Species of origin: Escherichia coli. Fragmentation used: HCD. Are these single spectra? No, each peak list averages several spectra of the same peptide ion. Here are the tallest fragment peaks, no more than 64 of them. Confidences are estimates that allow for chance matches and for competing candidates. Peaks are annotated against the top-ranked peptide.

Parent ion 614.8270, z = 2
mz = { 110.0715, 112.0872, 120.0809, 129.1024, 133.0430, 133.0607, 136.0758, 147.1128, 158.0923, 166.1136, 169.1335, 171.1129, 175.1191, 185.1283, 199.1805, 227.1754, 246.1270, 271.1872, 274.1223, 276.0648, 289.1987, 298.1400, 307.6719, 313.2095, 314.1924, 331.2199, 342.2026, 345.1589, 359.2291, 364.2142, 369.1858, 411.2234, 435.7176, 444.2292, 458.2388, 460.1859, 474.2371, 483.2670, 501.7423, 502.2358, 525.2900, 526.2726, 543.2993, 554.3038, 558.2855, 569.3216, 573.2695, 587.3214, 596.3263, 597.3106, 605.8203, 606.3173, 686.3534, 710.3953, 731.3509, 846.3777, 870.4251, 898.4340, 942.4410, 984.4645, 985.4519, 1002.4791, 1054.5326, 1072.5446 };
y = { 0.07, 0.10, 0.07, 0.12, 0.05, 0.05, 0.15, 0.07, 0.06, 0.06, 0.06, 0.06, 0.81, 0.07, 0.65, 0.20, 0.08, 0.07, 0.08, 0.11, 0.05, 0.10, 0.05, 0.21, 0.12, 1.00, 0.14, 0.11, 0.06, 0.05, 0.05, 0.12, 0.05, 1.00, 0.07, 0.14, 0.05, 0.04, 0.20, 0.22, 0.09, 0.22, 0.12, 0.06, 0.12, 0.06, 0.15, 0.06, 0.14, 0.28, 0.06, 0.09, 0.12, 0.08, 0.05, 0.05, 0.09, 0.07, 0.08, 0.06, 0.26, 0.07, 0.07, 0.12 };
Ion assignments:
y1+ +R: 175.1191
y2+ +R: 331.2199
y4+ +PD: 543.2993
y5++ +A: 307.6719
y6++ +L: 364.2142
y7++ +C(+57.02): 444.2292
y8+ +D: 1002.4791
y8++: 501.7423
y9++ +I: 558.2855
b2+ +LI: 227.1754
b3+ +D: 342.2026
b4+ +C(+57.02): 502.2358
b6+ +LA: 686.3534
b8+ +PD: 898.4340
b9+ +R: 1054.5326
y1-NH3+: 158.0923
y2-H2O+: 313.2095
y2-NH3+: 314.1924
y4-H2O+: 525.2900
y4-NH3+: 526.2726
y5-H2O+: 596.3263
y6-NH3+: 710.3953
y7-NH3+: 870.4251
y7-NH3++: 435.7176
y8-H2O+: 984.4645
y8-NH3+: 985.4519
b5-H2O+: 597.3106
a2+: 199.1805
a4+: 474.2371
p-H2O++: 605.8203
p-NH3++: 606.3173
internal-LA: 185.1283
internal-C(+57.02)L-CO: 246.1270
internal-C(+57.02)L: 274.1223
internal-DC(+57.02): 276.0648
internal-C(+57.02)LA: 345.1589
internal-PDR: 369.1858
internal-DC(+57.02)LA: 460.1859
R-NH3 immonium: 112.0872
C(cam) immonium: 133.0430
Possible sequences:
#1 LIDC(+57.02)LAPDRR	99%
Mods: carbamidomethylation on C4; Monoisotopic mass: 1227.6394 Da; Cleavages seen: 8 of 9; Species: Escherichia coli